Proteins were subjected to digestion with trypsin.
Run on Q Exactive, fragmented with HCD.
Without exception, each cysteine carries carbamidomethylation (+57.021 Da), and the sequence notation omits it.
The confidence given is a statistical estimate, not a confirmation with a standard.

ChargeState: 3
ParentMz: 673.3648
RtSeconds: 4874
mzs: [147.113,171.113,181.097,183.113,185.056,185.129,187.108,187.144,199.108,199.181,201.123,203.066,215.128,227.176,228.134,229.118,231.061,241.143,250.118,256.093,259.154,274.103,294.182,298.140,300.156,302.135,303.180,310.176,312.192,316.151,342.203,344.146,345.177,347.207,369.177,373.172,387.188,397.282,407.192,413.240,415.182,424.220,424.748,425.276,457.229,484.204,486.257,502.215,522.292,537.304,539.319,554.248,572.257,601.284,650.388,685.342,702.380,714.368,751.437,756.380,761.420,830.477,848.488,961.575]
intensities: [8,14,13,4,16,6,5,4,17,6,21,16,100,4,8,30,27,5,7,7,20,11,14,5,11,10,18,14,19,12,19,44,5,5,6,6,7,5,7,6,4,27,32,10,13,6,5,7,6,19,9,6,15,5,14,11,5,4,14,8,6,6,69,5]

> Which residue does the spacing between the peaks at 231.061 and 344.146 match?
Observed difference: 113.085. Matching residue: leucine or isoleucine (L/I). Residue mass: 113.084.

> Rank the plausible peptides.
DDLLDLASDVLPTILNYK - 99%

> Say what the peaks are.
848.49 y7, 344.15 b3, 424.75 y7^2+, 229.12 internal DL, 231.06 b2, 424.22 y3, 201.12 internal DL-28, 312.19 internal LPT, 537.30 y4, 342.20 internal DLL, 199.11 internal PT, 203.07 a2, 572.26 b5, 650.39 y5, 751.44 y6, 294.18 internal LPT-18, 171.11 internal PT-28, 310.18 y2, 457.23 b4, 181.10 internal PT-18, 316.15 a3, 300.16 internal DLA, 685.34 b6, 274.10 internal ASD, 425.28 internal LPTI, 302.14 internal SDV, 539.32 internal PTILN, 147.11 y1, 756.38 b7, 228.13 internal LN, 407.19 y3-17, 387.19 internal DLAS, 256.09 internal ASD-18, 199.18 internal LL-28, 413.24 internal LDLA, 373.17 internal ASDV, 185.13 internal LA, 554.25 b5-18, 830.48 y7-18, 961.58 y8, 702.38 internal PTILNY, 227.18 internal LL